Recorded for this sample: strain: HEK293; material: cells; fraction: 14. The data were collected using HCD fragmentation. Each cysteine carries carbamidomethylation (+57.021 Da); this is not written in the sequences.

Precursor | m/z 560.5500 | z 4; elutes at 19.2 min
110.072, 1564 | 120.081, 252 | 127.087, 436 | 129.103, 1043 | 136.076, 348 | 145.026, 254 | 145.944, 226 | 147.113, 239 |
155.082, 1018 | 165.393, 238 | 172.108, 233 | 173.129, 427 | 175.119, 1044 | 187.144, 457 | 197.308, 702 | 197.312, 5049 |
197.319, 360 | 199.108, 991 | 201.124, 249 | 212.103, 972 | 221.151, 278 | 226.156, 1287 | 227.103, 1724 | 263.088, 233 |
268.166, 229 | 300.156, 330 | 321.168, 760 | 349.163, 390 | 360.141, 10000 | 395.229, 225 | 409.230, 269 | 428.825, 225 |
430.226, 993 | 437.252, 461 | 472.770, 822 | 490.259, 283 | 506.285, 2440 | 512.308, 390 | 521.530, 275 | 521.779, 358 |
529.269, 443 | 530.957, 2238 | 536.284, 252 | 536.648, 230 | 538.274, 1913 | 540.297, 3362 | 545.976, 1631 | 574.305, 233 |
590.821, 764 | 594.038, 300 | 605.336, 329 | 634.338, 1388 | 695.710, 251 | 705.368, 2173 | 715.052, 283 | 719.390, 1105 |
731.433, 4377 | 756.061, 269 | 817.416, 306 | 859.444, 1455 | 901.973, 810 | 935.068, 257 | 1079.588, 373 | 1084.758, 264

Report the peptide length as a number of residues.
Number of residues: 24.

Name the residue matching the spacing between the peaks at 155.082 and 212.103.
The residue mass of glycine (G) is 57.021, which matches the gap of 57.021.

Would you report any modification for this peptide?
The answer is no.

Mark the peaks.
y1: 175.119
y3: 409.230
y4: 506.285
y6: 731.433
y10: 1079.588
y10(2+): 540.297
y11(2+): 590.821
y12(2+): 634.338
y14(2+): 719.390
y19(2+): 901.973
y22(3+): 695.710
b2: 155.082
b3: 212.103
b5: 437.252
b9: 705.368
b11: 859.444
b11(2+): 430.226
b7-17: 574.305
a2: 127.087
int LS-28: 173.129
int TP: 199.108
int LS: 201.124
int PK: 226.156
int PGL: 268.166
int PGGH: 349.163
H immonium: 110.072

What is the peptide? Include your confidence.
PGGPKPGGGPGLSTPGGHPKPPHR
Est. probability: 90%